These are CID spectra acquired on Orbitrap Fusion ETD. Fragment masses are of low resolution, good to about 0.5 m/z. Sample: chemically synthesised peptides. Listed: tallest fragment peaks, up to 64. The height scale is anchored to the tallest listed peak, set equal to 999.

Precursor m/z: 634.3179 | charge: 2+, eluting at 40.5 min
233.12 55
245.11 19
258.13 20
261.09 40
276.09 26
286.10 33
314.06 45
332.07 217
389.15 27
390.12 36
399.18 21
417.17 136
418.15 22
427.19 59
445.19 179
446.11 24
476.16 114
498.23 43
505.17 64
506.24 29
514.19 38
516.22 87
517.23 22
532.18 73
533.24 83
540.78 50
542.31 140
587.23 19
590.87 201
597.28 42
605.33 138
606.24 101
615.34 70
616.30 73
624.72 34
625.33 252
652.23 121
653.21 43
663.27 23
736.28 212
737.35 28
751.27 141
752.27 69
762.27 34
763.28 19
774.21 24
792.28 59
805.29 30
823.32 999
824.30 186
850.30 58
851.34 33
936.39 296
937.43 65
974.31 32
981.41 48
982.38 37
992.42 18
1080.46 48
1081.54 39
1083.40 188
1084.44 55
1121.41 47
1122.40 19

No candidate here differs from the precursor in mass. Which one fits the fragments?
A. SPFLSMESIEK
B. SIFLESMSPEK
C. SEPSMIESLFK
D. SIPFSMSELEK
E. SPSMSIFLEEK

A (SPFLSMESIEK). The counts of b and y ions that match are 17 for A, 4 for B, 7 for C, 11 for D and 7 for E.

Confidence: firm, 99%
Matched peaks: 258.13 [y2-H2O]; 276.09 [y2]; 314.06 [b3-H2O]; 332.07 [b3]; 389.15 [y3]; 417.17 [a4]; 427.19 [b4-H2O]; 445.19 [b4]; 446.11 [b4 M+1]; 476.16 [y4]; 514.19 [b5-H2O]; 532.18 [b5]; 533.24 [y9-H2O 2+]; 542.31 [y9 2+]; 587.23 [y5-H2O]; 590.87 [y10 2+]; 605.33 [y5]; 625.33 [p-H2O 2+]; 663.27 [b6]; 736.28 [y6]; 737.35 [y6 M+1]; 774.21 [b7-H2O]; 792.28 [b7]; 805.29 [y7-H2O]; 823.32 [y7]; 824.30 [y7 M+1]; 936.39 [y8]; 937.43 [y8 M+1]; 974.31 [b9-H2O]; 992.42 [b9]; 1083.40 [y9]; 1084.44 [y9 M+1]; 1121.41 [b10]; 1122.40 [b10 M+1]